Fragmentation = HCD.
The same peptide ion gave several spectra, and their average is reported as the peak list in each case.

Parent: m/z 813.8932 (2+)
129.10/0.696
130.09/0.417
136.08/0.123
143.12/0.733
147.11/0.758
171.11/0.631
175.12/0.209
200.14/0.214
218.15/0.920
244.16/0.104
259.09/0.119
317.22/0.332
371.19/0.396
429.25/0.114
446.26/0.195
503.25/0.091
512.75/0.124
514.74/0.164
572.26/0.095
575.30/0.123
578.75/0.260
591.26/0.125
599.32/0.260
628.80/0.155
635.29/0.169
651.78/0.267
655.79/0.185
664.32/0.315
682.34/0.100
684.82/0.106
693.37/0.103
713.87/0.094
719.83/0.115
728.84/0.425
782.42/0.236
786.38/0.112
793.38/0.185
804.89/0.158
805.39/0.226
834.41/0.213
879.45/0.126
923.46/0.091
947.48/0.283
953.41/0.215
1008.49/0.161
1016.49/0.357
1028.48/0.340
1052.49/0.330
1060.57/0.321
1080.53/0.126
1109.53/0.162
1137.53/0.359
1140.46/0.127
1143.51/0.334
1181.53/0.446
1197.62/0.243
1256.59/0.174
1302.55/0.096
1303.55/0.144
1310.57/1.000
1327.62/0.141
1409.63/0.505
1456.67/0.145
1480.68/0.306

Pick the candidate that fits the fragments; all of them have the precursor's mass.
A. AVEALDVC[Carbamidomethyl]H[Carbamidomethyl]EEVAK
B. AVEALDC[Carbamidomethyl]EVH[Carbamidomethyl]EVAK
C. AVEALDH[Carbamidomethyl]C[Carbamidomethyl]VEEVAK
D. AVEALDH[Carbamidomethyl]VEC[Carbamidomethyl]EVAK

Result: C, AVEALDH[Carbamidomethyl]C[Carbamidomethyl]VEEVAK.

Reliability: 99%
Fragment ions: 1310.57 is b11 | 218.15 is y2 | 147.11 is y1 | 143.12 is a2 | 129.10 is y1-H2O | 171.11 is b2 | 1409.63 is b12 | 1181.53 is b10 | 728.84 is y12++ | 130.09 is y1-NH3 | 371.19 is b4 | 1028.48 is y8 | 1143.51 is y9 | 317.22 is y3 | 1052.49 is b9 | 664.32 is y11++ | 1480.68 is b13 | 805.39 is precursor-H2O++ 13C | 953.41 is b8 | 200.14 is y2-H2O | 834.41 is y7 | 446.26 is y4 | 655.79 is b11++ | 793.38 is b7 | 1256.59 is y10 | 514.74 is y8++ | 804.89 is precursor-H2O++ | 628.80 is y10++ | 1456.67 is y12 | 1327.62 is y11 | 591.26 is b10++ | 575.30 is y5 | 259.09 is internal EE | 719.83 is y12-H2O++ | 572.26 is y9++